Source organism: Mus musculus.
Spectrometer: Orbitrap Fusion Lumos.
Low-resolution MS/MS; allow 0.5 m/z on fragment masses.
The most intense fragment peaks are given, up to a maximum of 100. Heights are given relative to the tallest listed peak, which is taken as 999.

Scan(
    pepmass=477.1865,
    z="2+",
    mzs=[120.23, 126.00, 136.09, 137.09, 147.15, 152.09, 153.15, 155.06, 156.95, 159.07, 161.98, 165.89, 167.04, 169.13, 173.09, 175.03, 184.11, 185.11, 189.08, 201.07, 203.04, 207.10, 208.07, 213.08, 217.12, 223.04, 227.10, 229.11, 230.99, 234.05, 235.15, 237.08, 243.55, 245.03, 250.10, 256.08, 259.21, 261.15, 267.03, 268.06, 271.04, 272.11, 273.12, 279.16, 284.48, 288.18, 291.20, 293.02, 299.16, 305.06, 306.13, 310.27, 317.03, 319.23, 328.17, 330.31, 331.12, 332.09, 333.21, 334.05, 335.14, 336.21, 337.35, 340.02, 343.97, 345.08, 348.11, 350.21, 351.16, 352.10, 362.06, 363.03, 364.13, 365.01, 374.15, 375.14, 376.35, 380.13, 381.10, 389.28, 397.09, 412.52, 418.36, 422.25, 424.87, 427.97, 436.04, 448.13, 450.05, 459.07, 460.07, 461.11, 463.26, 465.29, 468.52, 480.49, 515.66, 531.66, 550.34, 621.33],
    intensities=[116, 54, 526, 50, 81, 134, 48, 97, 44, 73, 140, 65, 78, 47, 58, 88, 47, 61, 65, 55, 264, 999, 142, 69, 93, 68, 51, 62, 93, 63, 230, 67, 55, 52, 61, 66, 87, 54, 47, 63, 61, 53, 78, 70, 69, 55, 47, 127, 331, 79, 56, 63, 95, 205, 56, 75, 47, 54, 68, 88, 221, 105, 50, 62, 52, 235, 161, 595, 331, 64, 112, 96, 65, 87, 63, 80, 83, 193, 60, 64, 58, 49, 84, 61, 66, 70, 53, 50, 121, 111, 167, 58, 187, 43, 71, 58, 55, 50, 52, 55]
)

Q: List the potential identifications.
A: SFASLFS(ph)D
Est. probability: 85%
Next best: SFAS(ph)LFSD (confidence 10%)
The peaks do not settle the modification site.

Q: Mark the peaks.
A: 448.13 is y3, 235.15 is b2, 203.04 is y2-H3PO4, 350.21 is y3-H3PO4, 463.26 is y4-H3PO4, 550.34 is y5-H3PO4, 621.33 is y6-H3PO4, 217.12 is b2-H2O, 288.18 is b3-H2O, 375.14 is b4-H2O, 207.10 is a2, 120.23 is immonium F

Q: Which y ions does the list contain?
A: y3.

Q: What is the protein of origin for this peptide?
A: Synapsin-1 (Syn1, O88935), residues 699 to 706 (not unique: other genes encoding it, 2).

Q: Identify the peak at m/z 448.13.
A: The peak at m/z 448.13 is assigned to y3, which represents the last 3 residues (FSD), charge 1+.